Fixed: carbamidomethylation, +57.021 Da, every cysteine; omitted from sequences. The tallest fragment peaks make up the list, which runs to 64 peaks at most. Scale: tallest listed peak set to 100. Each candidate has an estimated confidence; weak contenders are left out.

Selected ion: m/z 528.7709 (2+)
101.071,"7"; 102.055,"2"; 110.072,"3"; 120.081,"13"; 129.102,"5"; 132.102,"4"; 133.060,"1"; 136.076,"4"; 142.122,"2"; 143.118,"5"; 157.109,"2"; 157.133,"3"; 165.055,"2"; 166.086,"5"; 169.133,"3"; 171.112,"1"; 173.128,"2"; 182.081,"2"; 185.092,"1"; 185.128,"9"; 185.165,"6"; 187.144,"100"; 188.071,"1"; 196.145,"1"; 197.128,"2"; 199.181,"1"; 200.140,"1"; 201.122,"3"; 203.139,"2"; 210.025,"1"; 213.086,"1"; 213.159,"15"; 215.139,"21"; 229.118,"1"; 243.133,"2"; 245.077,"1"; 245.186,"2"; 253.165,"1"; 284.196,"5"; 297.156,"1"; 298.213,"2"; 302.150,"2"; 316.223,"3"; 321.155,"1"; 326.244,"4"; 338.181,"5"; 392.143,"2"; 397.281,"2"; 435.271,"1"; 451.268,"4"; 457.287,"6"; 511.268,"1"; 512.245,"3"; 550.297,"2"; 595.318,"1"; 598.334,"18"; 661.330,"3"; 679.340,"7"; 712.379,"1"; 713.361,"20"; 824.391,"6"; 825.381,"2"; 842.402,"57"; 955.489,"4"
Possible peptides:
1. TLEDFLRY (firm, 99%)
Molecular formula: C49H73N11O15
Calculated mass: 1055.5288 Da
Order not fixed by the main ion series: none
Peak labels: [(182.081, "y1 +Y"), (338.181, "y2 +R"), (451.268, "y3 +L"), (598.334, "y4 +F"), (713.361, "y5 +D"), (842.402, "y6 +E"), (955.489, "y7 +L"), (215.139, "b2 +TL"), (321.155, "y2-NH3"), (824.391, "y6-H2O"), (825.381, "y6-NH3"), (197.128, "b2-H2O"), (187.144, "a2"), (243.133, "internal LE"), (245.077, "internal ED"), (392.143, "internal EDF"), (102.055, "immonium E"), (120.081, "immonium F"), (136.076, "immonium Y")]

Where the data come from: In terms of species, the sample is from Homo sapiens. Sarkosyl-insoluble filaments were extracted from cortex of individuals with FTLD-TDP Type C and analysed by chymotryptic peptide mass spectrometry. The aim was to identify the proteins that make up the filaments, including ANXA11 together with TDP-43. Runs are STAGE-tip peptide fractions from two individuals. Sample details: material: prefrontal cortex, sarkosyl-insoluble filament extract; clinical group: FTLD-TDP type C; extract: sarkosyl-insoluble, chymotrypsin digest; fraction: 4. The peptides result from digestion with chymotrypsin. The fragmentation method was HCD, and the measurements were made on Q Exactive Plus.